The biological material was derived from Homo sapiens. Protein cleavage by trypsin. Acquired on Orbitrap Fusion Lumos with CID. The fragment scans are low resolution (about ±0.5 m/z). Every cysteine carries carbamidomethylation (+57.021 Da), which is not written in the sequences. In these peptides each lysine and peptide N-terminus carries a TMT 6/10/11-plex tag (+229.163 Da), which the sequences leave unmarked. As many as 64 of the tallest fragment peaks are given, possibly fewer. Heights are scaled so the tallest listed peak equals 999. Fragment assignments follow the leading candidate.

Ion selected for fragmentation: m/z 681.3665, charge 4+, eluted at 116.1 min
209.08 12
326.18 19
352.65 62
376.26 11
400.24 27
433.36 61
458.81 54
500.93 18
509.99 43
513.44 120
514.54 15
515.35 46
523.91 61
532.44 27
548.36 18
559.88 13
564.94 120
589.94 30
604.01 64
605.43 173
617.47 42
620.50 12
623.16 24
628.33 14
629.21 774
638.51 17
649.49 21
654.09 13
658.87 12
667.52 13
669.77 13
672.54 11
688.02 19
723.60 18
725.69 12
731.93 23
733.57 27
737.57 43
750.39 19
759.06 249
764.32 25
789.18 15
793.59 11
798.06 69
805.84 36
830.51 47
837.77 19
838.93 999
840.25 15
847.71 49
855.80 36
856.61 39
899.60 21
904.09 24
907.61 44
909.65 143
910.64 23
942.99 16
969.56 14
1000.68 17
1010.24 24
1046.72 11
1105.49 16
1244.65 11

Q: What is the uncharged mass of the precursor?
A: It is 2721.437 Da, since (m/z − 1.00728) × 4 gives that value.

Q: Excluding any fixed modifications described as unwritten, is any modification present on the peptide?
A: The answer is no.

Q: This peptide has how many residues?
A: Number of residues: 20.

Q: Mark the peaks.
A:
- y2, 433.36
- y6^2, 458.81
- y7^2, 515.35
- y8^2, 564.94
- y11^2, 759.06
- y12^2, 838.93
- y13^2, 907.61
- y13^3, 605.43
- y14^3, 629.21
- y17^3, 737.57
- b2, 400.24
- b3, 513.44
- b7, 909.65
- b8^2, 523.91
- b9^2, 604.01
- b11^2, 733.57
- b12^2, 798.06
- b13^2, 847.71
- b14^2, 904.09
- b16^2, 1010.24
- b3+i, 514.54
- b7+i, 910.64

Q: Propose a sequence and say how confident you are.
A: GIIPLDAHCCVEVLPDRDGK
Match confidence: 99%
Also possible: none

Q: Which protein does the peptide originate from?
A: Differentially expressed in FDCP 6 homolog (DEF6, Q9H4E7), residues 258 to 277.

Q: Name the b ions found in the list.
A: b2, b3, b7, b8, b9, b11, b12, b13, b14 and b16.

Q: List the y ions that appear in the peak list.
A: y2, y6, y7, y8, y11, y12, y13, y14 and y17.

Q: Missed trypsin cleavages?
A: 1 missed: after R17.